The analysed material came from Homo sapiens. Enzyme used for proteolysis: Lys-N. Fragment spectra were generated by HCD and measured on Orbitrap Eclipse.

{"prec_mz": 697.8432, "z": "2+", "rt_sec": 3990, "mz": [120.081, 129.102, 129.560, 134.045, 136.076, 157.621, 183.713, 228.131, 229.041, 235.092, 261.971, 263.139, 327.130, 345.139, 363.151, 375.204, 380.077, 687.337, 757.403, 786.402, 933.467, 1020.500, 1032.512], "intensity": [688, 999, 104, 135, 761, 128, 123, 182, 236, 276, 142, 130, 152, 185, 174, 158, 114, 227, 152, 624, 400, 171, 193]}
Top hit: KNEDSLVFVQTD
Estimated probability: 99%
Theoretical neutral mass: 1393.6725 Da | Precursor mass error: -0.5 ppm | Intensity explained: 44% | Backbone bonds with an ion: 6 of 11 | From protein: Alpha-2-macroglobulin (A2M, P01023) | Position in protein: 123-134 | Organism: Homo sapiens | Order not shown by the fragments: K1-L6
Assigned peaks: 120.081 = imm F, 786.402 = b7, 933.467 = b8, 235.092 = y2, 687.337 = b6, 345.139 = y3-H2O, 363.151 = y3, 375.204 = FVQ internal, 134.045 = y1